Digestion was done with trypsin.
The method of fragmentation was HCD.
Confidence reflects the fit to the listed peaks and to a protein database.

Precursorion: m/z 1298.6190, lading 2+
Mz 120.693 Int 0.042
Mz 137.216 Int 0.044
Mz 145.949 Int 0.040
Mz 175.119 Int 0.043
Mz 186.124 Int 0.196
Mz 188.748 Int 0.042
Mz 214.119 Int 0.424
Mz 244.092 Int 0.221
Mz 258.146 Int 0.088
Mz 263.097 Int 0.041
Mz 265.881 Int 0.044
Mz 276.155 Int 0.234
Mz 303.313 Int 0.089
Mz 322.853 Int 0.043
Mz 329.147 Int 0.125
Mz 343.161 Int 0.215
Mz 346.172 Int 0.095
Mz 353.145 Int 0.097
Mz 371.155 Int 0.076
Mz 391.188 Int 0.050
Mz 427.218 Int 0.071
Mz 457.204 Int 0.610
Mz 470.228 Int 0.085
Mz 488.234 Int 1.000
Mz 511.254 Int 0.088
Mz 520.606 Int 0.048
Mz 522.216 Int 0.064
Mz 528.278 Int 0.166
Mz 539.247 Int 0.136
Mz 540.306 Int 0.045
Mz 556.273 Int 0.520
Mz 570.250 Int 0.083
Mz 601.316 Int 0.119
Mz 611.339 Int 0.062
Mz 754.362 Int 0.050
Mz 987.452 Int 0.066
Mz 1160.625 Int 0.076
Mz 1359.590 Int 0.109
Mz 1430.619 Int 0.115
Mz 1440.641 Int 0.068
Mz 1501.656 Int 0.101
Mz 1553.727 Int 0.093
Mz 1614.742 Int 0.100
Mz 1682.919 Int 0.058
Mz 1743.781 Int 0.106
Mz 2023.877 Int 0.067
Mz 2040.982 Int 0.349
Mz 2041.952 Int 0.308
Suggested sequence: NVDQVPTVELAANEEEQEIPDEK, secure
PTMs: none; Formula: C109H174N28O45; Calculated monoisotopic mass: 2595.2188 Da; Precursor error: +1.8 ppm; Cleavages seen: 15 of 22
What each peak is: 186.12: a2, 214.12: b2, 244.09: DQ internal, 258.15: y2-H2O, 276.16: y2, 329.15: b3, 343.16: VDQ internal, 391.19: y3, 427.22: PTVE internal, 457.20: b4, 470.23: y4-H2O, 488.23: y4, 528.28: a5, 539.25: b5-NH3, 556.27: b5, 601.32: y5, 611.34: PTVELA internal, 754.36: b7, 987.45: y8, 1359.59: y11, 1430.62: y12, 1501.66: y13, 1614.74: y14, 1743.78: y15, 2040.98: y18